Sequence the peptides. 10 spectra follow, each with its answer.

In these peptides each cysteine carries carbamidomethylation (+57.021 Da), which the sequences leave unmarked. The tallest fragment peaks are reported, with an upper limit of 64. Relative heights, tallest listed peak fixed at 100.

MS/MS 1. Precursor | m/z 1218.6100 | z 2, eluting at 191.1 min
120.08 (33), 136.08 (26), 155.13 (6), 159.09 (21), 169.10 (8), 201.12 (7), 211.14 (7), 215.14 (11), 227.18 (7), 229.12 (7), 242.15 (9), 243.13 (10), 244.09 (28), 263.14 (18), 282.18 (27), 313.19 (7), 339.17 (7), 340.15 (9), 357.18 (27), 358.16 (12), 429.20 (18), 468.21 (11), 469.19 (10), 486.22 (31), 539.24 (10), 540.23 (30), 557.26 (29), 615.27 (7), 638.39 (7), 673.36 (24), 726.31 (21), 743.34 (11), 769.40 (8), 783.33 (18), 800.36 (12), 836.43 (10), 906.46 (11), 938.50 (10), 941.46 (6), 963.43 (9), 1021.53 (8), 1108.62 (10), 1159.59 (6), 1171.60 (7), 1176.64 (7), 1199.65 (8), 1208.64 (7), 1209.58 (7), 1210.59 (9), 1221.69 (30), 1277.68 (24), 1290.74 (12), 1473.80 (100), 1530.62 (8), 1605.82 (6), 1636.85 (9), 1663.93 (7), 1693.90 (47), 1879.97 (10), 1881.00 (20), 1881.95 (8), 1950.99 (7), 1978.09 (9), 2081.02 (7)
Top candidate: QDLEAWGYPVTLQVYHGLLSF [very strong]
Precursor neutral mass: 2435.205 Da
Peak labels: 1473.80 y13, 1693.90 y15, 120.08 immonium F, 486.22 b4, 540.23 b5-NH3, 557.26 b5, 244.09 b2, 357.18 b3, 136.08 immonium Y, 1277.68 y11, 673.36 y6, 726.31 b6-NH3, 159.09 immonium W, 429.20 internal DLEA, 783.33 b7-NH3, 263.14 internal VY, 358.16 internal DLE, 800.36 b7, 743.34 b6, 468.21 b4-H2O, 215.14 internal TL, 836.43 y7, 243.13 internal LE, 1879.97 y16, 539.24 b5-H2O, 469.19 b4-NH3, 1636.85 y14, 963.43 b8, 242.15 internal LQ, 340.15 b3-NH3, 1176.64 y10, 1950.99 y17, 201.12 internal VT, 229.12 internal DL, 638.39 internal PVTLQV, 339.17 b3-H2O, 227.18 internal LL, 1159.59 y10-NH3

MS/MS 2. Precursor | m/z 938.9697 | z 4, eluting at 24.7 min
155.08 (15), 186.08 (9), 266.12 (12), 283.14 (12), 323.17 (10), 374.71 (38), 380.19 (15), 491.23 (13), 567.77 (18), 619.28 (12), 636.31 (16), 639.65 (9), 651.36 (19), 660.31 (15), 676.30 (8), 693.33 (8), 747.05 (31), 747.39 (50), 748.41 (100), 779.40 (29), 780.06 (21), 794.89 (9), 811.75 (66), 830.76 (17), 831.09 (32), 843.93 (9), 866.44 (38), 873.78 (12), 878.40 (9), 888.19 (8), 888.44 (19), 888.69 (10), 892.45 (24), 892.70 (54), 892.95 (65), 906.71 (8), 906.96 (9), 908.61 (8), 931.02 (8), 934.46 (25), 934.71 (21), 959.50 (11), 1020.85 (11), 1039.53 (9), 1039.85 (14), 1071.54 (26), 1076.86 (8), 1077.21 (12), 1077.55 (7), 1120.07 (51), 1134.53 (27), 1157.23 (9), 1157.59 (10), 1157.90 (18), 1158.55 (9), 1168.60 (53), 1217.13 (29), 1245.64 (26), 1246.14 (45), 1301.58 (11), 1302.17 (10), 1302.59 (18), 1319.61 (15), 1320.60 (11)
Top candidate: QGPPQQGGQQQQGPPPPQGKPQGPPQQGGHPPPPQGR picked at isotope +1 [strong]
Precursor neutral mass: 3751.850 Da (M+1 peak)
Peak labels: 748.41 y7, 811.75 y24^3, 892.95 y35^4 iso2, 892.70 y35^4 iso1, 1168.60 y23^2, 1120.07 y22^2, 747.39 y22^3 iso1, 1246.14 y25^2 iso1, 374.71 y7^2, 866.44 y17^2, 831.09 y25^3 iso1, 747.05 y22^3, 779.40 y23^3, 1217.13 y24^2, 1134.53 b11, 1071.54 y21^2, 1245.64 y25^2, 934.46 precursor-NH3^4, 892.45 y35^4, 934.71 precursor-NH3^4 iso1, 651.36 y6, 1302.59 b13-NH3, 830.76 y25^3, 636.31 b6, 1319.61 b13, 155.08 internal GP, 380.19 b4, 491.23 b5-NH3, 619.28 b6-NH3, 266.12 b3-NH3, 283.14 b3, 1301.58 b13-H2O, 323.17 internal PPQ, 906.96 y36^4 iso1, 639.65 y19^3, 1039.53 y31^3, 1157.23 y34^3, 878.40 b9, 906.71 y36^4, 676.30 b7-NH3, 693.33 b7

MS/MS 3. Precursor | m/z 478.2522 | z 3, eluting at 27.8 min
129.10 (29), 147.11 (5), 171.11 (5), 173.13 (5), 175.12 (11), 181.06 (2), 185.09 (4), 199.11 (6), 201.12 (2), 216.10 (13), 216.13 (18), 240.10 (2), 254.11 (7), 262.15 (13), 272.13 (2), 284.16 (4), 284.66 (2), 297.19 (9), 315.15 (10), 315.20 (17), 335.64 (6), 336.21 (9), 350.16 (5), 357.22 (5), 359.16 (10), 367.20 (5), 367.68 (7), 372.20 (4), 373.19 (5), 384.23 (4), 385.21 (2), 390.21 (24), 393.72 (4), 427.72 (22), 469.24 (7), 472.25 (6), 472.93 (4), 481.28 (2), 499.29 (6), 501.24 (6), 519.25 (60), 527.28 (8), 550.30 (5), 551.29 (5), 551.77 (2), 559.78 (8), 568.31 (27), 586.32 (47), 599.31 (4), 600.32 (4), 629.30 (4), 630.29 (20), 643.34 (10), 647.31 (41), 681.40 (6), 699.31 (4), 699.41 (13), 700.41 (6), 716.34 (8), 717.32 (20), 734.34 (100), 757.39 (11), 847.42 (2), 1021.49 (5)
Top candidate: SKVPSSISQEQSR [very strong]
Precursor neutral mass: 1431.735 Da
Peak labels: 734.34 y6, 519.25 y4, 586.32 b6, 647.31 y5, 568.31 b6-H2O, 390.21 y3, 717.32 y6-NH3, 630.29 y5-NH3, 216.13 b2, 315.20 b3, 262.15 y2, 216.10 internal SQ, 175.12 y1, 359.16 y6-NH3^2, 315.15 y5-H2O^2, 297.19 b3-H2O, 716.34 y6-H2O, 559.78 y10^2, 254.11 internal PSS-H2O, 367.68 y6^2, 472.25 precursor-H2O^3, 199.11 b2-NH3, 499.29 b5, 501.24 y4-H2O, 681.40 b7-H2O, 173.13 internal SI-CO, 1021.49 y9, 373.19 y3-NH3, 185.09 internal PS, 629.30 y5-H2O, 372.20 y3-H2O, 393.72 b8^2, 201.12 internal SI, 272.13 internal PSS, 481.28 b5-H2O, 847.42 y7, 385.21 b8-NH3^2, 284.66 b6-H2O^2

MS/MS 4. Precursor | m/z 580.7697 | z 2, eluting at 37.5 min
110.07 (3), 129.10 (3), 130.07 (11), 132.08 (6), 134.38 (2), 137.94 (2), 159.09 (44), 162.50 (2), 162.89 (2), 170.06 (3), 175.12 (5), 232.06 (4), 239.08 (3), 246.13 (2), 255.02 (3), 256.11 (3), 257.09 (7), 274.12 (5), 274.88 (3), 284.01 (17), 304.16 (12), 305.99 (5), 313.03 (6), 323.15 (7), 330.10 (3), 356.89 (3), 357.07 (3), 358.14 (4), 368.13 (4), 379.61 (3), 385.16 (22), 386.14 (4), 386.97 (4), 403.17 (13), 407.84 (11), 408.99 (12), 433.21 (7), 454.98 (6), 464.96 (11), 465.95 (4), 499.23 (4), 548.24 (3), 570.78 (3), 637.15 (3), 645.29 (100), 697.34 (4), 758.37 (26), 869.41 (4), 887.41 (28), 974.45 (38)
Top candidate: WSELPDEER [very strong]
Precursor neutral mass: 1159.525 Da
Peak labels: 645.29 y5, 159.09 immonium W, 974.45 y8, 887.41 y7, 758.37 y6, 385.16 b3-H2O, 403.17 b3, 304.16 y2, 433.21 y3, 323.15 y5^2, 175.12 y1, 274.12 b2, 869.41 y7-H2O, 548.24 y4, 256.11 b2-H2O, 246.13 a2

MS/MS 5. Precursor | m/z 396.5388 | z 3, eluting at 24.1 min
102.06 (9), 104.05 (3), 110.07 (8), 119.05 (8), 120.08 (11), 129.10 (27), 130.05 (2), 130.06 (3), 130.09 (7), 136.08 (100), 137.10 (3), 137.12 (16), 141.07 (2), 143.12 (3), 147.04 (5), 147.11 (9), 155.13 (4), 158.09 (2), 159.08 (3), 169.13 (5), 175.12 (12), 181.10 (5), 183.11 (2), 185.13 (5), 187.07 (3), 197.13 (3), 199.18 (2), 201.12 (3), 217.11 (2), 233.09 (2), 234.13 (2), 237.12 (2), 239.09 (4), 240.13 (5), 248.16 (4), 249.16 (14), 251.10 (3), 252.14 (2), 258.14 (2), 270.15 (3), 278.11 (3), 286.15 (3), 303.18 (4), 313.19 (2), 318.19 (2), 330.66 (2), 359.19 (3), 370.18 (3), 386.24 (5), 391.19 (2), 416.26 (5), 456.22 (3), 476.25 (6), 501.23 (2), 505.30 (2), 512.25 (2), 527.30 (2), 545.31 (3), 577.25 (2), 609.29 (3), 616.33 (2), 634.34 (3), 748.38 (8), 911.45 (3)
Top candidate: YLYNEKETK [very strong]
Precursor neutral mass: 1186.595 Da
Peak labels: 136.08 immonium Y, 129.10 y1-H2O, 249.16 a2, 102.06 immonium E, 147.11 y1, 748.38 y6, 130.09 y1-NH3, 240.13 internal EK-H2O, 248.16 y2, 456.22 y7^2, 911.45 y7, 278.11 internal YN, 359.19 y3-H2O, 634.34 y5, 616.33 y5-H2O, 501.23 internal NEKE, 512.25 b8-H2O^2, 505.30 y4, 258.14 internal EK, 391.19 internal LYN

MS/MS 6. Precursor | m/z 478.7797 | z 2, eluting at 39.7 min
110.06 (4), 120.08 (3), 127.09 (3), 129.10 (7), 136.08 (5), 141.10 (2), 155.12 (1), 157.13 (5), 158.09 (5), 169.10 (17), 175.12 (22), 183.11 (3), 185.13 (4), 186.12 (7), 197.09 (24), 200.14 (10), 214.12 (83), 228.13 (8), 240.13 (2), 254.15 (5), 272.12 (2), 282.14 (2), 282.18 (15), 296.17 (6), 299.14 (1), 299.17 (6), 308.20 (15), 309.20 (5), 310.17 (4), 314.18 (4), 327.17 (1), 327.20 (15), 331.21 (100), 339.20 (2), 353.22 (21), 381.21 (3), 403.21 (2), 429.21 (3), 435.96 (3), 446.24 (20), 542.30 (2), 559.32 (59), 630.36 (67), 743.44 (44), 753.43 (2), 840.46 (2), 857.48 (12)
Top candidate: VNLALDGVR [very strong]
Precursor neutral mass: 955.545 Da
Peak labels: 331.21 y3, 214.12 b2, 630.36 y6, 559.32 y5, 743.44 y7, 197.09 b2-NH3, 175.12 y1, 446.24 y4, 327.20 b3, 857.48 y8, 200.14 internal NL-CO, 228.13 internal NL, 186.12 a2, 299.17 internal NLA, 158.09 y1-NH3, 157.13 internal LA-CO, 185.13 internal LA, 314.18 y3-NH3, 310.17 b3-NH3, 429.21 y4-NH3, 381.21 b4-NH3, 542.30 y5-NH3, 840.46 y8-NH3, 272.12 internal DGV

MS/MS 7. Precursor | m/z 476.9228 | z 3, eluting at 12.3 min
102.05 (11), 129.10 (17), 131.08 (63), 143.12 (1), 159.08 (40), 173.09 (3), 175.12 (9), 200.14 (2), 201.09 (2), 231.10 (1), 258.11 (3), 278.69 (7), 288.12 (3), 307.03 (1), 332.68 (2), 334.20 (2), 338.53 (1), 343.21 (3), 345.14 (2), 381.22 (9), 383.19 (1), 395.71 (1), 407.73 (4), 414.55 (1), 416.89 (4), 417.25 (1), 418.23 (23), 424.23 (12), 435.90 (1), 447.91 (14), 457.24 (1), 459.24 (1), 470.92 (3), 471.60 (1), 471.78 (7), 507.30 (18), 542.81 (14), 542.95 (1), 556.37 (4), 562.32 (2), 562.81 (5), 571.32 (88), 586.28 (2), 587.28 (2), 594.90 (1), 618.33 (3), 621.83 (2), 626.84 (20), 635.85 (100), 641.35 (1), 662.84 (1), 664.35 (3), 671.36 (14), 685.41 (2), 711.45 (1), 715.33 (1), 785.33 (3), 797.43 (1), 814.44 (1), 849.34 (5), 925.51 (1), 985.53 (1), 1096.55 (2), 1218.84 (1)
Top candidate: SAEGAAKEEPKRR [very strong]
Precursor neutral mass: 1427.747 Da
Peak labels: 635.85 y11^2, 571.32 y10^2, 131.08 a2, 159.08 b2, 626.84 y11-H2O^2, 507.30 y8^2, 542.81 y9^2, 447.91 y12^3, 671.36 y12^2, 424.23 y11^3, 102.05 immonium E, 381.22 y10^3, 175.12 y1, 278.69 y4^2, 471.78 y7^2, 562.81 y10-NH3^2, 556.37 y4, 407.73 y6^2, 258.11 internal AEG, 173.09 internal AE-CO, 288.12 b3, 343.21 y5^2, 470.92 precursor-H2O^3, 201.09 internal AE, 345.14 b4, 200.14 internal AK, 562.32 y10-H2O^2, 685.41 y5, 797.43 y6-NH3, 662.84 y12-NH3^2

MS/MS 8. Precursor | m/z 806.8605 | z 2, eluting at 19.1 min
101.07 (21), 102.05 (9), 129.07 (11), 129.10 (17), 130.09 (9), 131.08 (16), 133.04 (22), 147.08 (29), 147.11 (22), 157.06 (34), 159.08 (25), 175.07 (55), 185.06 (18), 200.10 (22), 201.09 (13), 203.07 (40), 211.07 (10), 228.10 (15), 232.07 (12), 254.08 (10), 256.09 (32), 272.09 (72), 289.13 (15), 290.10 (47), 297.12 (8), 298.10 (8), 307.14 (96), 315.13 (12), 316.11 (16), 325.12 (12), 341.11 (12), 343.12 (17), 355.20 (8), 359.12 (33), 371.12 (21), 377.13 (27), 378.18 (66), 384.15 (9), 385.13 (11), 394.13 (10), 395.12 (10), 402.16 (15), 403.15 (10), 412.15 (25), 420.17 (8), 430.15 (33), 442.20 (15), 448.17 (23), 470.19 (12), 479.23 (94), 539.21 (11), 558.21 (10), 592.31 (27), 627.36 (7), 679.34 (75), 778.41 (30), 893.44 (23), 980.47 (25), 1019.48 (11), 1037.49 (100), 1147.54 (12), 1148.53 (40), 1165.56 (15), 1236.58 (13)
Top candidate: SSDSAQGSDVSLTACK [very strong]
Precursor neutral mass: 1611.706 Da
Peak labels: 1037.49 y10, 307.14 y2, 479.23 y4, 679.34 y6, 272.09 b3-H2O, 378.18 y3, 175.07 b2, 290.10 b3, 1148.53 y11-NH3, 203.07 internal SD, 157.06 b2-H2O, 430.15 b5-H2O, 359.12 b4-H2O, 778.41 y7, 147.08 a2, 377.13 b4, 592.31 y5, 980.47 y9, 159.08 internal SA, 448.17 b5, 893.44 y8, 200.10 internal AQ, 147.11 y1, 133.04 immonium C(cam), 101.07 immonium Q, 185.06 internal SD-H2O, 129.10 y1-H2O, 131.08 internal SA-CO, 1165.56 y11, 289.13 y2-H2O, 402.16 internal DSAQ, 1236.58 y12, 1147.54 y11-H2O, 232.07 internal AC, 1019.48 y10-H2O, 558.21 b6-H2O, 130.09 y1-NH3, 420.17 a5

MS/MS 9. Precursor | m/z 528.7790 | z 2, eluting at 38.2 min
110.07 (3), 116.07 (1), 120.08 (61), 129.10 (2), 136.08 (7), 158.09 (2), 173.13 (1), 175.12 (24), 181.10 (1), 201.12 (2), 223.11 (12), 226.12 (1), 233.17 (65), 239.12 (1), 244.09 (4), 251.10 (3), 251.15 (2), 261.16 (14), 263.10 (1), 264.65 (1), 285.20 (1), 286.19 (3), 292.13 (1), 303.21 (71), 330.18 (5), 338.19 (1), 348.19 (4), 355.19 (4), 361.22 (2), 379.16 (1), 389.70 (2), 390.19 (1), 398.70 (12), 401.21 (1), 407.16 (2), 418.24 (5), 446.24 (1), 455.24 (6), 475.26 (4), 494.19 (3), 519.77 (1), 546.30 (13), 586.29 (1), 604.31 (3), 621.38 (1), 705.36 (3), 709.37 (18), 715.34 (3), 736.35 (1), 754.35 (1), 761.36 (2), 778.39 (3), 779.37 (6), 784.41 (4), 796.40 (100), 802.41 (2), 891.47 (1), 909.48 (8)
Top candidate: FLSYQDKR [very strong]
Precursor neutral mass: 1055.543 Da
Peak labels: 796.40 y6, 303.21 y2, 233.17 a2, 120.08 immonium F, 175.12 y1, 709.37 y5, 261.16 b2, 546.30 y4, 223.11 internal SY-CO, 398.70 y6^2, 909.48 y7, 136.08 immonium Y, 779.37 y6-NH3, 455.24 y7^2, 418.24 y3, 330.18 b3-H2O, 348.19 b3, 355.19 y5^2, 244.09 internal QD, 778.39 y6-H2O, 251.10 internal SY, 286.19 y2-NH3, 494.19 internal SYQD, 389.70 y6-H2O^2, 407.16 internal YQD, 201.12 internal LS, 158.09 y1-NH3, 285.20 y2-H2O, 401.21 y3-NH3, 446.24 y7-H2O^2, 173.13 internal LS-CO, 379.16 internal SYQ, 292.13 internal YQ, 754.35 b6, 264.65 y4-H2O^2, 519.77 precursor-H2O^2, 891.47 y7-H2O, 390.19 y6-NH3^2

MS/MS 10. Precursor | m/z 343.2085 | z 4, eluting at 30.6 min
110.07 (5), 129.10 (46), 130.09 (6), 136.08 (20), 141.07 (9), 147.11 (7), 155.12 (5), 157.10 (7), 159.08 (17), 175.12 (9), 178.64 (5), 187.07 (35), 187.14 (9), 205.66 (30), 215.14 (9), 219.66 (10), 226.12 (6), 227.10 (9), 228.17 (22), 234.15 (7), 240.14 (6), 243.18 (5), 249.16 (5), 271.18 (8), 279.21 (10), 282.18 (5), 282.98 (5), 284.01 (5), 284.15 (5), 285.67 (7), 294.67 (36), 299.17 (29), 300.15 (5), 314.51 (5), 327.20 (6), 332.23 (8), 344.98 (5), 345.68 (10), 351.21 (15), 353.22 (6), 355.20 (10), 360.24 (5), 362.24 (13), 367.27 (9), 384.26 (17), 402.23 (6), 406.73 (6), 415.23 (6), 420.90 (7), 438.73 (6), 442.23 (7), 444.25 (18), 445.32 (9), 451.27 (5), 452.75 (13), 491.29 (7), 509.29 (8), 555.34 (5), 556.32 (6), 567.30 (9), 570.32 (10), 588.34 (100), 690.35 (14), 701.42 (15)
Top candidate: LKAAVGELPEKSK [very strong]
Precursor neutral mass: 1368.805 Da
Peak labels: 588.34 y5, 129.10 y1-H2O, 294.67 y5^2, 299.17 internal AAVG, 444.25 y8^2, 384.26 b4, 351.21 y6^2, 701.42 y6, 362.24 y3, 355.20 internal PEK, 570.32 y5-H2O, 271.18 internal KAA, 285.67 y5-H2O^2, 442.23 internal PEKS, 491.29 y4, 147.11 y1, 234.15 y2, 130.09 y1-NH3, 406.73 y7-H2O^2, 300.15 internal GEL

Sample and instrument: In terms of species, the sample is from Homo sapiens. Peptide fragmentation: HCD.